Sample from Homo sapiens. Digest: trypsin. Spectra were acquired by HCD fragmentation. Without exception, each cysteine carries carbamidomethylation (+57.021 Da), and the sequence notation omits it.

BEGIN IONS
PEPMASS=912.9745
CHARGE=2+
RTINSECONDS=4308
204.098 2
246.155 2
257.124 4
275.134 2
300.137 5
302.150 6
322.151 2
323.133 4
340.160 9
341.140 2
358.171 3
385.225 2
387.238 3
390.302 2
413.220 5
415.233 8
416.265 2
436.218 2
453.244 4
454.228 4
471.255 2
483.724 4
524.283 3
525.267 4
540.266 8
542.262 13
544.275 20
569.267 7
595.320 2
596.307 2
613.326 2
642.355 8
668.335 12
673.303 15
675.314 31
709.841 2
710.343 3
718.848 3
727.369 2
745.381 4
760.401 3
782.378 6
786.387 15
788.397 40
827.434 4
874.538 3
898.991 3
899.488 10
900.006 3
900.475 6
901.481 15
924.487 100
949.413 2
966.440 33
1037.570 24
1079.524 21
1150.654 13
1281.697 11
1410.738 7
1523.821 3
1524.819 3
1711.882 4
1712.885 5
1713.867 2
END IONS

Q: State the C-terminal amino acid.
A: R, arginine.

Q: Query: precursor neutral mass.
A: Computed: 1823.934 Da. Method: (m/z − 1.00728) × 2.

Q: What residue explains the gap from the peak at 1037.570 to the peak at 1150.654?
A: The separation is 113.084, consistent with leucine or isoleucine (L/I) at residue mass 113.084.

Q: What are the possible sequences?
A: PGM[+15.9949]LEMLLPGQPEAVAR (0.99)

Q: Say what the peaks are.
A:
246.155,y2 +AR
416.265,y4 +AV
642.355,y6 +PE
827.434,y8 +GQ
924.487,y9 +P
1037.570,y10 +L
1150.654,y11 +L
1281.697,y12 +M
1410.738,y13 +E
1523.821,y14 +L
1524.819,y14 M+1

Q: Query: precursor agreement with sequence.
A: We calculate m/z 912.9710, so the error is +3.9 ppm.

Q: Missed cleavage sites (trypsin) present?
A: Missed sites: 0.

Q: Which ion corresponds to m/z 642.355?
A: The identity of the m/z 642.355 peak is y6: the last 6 residues (PEAVAR), charge 1+.

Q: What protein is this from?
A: Glutathione synthetase (GSS, P48637), residues 314 to 330.